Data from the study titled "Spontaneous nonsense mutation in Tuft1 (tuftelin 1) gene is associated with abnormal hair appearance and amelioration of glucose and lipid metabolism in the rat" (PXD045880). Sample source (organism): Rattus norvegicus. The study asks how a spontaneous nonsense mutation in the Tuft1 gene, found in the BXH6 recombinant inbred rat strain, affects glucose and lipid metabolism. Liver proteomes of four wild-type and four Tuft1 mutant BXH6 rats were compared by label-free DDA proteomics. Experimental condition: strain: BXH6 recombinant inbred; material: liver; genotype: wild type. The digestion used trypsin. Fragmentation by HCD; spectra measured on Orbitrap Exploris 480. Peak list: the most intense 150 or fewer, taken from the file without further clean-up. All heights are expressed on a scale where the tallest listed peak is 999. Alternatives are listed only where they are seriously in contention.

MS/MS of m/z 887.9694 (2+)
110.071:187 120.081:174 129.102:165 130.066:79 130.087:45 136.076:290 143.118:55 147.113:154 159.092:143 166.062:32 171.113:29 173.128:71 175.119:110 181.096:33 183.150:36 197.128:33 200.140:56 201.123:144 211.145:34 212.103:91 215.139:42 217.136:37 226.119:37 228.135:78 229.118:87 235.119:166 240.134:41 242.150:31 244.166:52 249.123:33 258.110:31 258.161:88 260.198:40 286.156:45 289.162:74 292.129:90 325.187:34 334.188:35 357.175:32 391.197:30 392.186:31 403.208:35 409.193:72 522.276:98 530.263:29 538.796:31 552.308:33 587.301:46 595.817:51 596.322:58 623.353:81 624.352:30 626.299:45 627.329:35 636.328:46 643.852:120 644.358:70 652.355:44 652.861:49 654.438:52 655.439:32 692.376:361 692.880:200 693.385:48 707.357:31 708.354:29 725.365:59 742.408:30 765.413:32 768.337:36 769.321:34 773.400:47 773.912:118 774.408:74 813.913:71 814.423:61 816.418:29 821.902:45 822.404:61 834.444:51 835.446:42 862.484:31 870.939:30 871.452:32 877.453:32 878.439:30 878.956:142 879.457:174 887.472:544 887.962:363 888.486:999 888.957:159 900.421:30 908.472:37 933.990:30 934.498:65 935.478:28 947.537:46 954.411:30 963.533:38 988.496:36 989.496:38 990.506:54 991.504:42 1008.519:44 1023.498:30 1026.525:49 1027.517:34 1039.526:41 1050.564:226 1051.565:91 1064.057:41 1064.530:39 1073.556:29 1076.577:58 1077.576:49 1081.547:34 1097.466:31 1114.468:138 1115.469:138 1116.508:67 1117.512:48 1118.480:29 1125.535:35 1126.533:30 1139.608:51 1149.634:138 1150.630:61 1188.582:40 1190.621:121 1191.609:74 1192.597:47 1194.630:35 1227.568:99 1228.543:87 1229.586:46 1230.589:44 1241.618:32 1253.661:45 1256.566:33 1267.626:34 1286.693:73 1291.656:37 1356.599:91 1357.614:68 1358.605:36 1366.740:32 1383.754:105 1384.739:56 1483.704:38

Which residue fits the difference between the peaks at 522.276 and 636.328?
Observed 114.052, residue mass 114.043, matched to asparagine (N).

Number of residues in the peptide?
It has 15 residues.

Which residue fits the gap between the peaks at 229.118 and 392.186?
Measured gap 163.068 versus residue mass 163.063: a match to tyrosine (Y).

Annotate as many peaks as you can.
887.962 (parent²⁺), 692.376 (y12²⁺), 136.076 (Y immonium), 1050.564 (y9), 692.880 (y12²⁺ M+1), 110.071 (H immonium), 879.457 (parent-NH3²⁺), 235.119 (internal-PH), 129.102 (y1-H2O), 147.113 (y1), 201.123 (a2), 878.956 (parent-H2O²⁺), 1149.634 (y10), 643.852 (y11²⁺), 773.912 (y13²⁺), 1383.754 (y12), 522.276 (y4), 1051.565 (y9 M+1), 229.118 (b2), 228.135 (internal-IN), 774.408 (y13²⁺ M+1), 1286.693 (y11), 409.193 (y3), 644.358 (y11²⁺ M+1), 1150.630 (y10 M+1), 725.365 (b6), 200.140 (internal-IN-CO), 1139.608 (b10), 1026.525 (b9), 693.385 (y12²⁺ M+2), 636.328 (y5), 626.299 (b5), 130.087 (y1-NH3), 1253.661 (b11), 1008.519 (b9-H2O), 215.139 (internal-TI), 260.198 (y2), 963.533 (y8), 627.329 (b11²⁺), 334.188 (internal-PHV), 197.128 (internal-TI-H2O), 1366.740 (b12), 707.357 (b6-H2O), 392.186 (b3), 862.484 (y7), 708.354 (b6-H2O M+1)

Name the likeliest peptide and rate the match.
EVYPHVSTIINIC(mmts)LK - high, 99%

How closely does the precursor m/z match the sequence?
Against the calculated m/z of 887.9652, the error is +4.8 ppm.